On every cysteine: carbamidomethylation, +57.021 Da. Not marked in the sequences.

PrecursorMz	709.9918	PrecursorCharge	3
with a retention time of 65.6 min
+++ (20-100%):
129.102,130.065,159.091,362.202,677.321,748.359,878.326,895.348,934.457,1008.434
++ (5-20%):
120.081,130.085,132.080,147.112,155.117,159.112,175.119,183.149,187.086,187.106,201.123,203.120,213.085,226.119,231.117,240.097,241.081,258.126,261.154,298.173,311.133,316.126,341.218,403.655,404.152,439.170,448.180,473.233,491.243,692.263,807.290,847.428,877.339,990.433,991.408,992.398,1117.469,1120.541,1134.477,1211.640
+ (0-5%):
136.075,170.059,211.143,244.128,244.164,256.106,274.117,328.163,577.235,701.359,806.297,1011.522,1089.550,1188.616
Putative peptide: QEQAHDDAIWSVAWETNK
Estimated probability: 0.99
PTMs: none; Molecular formula: C93H134N26O32; Matched intensity: 67%; From protein: Superkiller complex protein 8 (Skic8, Q9ERF3); Protein's organism: Mus musculus; Order not shown by the fragments: Q1-A8
Identified fragments: {"129.102": "y1-H2O", "130.085": "y1-NH3", "147.112": "y1", "159.091": "immonium W", "159.112": "internal-SV-CO", "187.106": "internal-SV", "240.097": "b2-H2O", "241.081": "b2-NH3", "244.128": "y2-NH3", "256.106": "internal-WS-H2O", "261.154": "y2", "274.117": "internal-WS", "316.126": "internal-WE", "362.202": "y3", "403.655": "b7-H2O^2", "439.170": "b8-H2O^2", "448.180": "b8^2", "473.233": "y4-H2O", "491.243": "y4", "577.235": "b5-NH3", "677.321": "y5", "692.263": "b6-NH3", "748.359": "y6", "806.297": "b7-H2O", "807.290": "b7-NH3", "847.428": "y7", "877.339": "b8-H2O", "878.326": "b8-NH3", "895.348": "b8", "934.457": "y8", "991.408": "b9-NH3", "1008.434": "b9", "1120.541": "y9"}

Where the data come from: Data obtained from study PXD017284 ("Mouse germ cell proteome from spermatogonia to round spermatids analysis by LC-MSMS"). The biological source of the sample is Mus musculus. Conditions of this sample: material: male germ cells; fraction: fraction 1. Protein cleavage by trypsin. Measured on Q Exactive HF (HCD).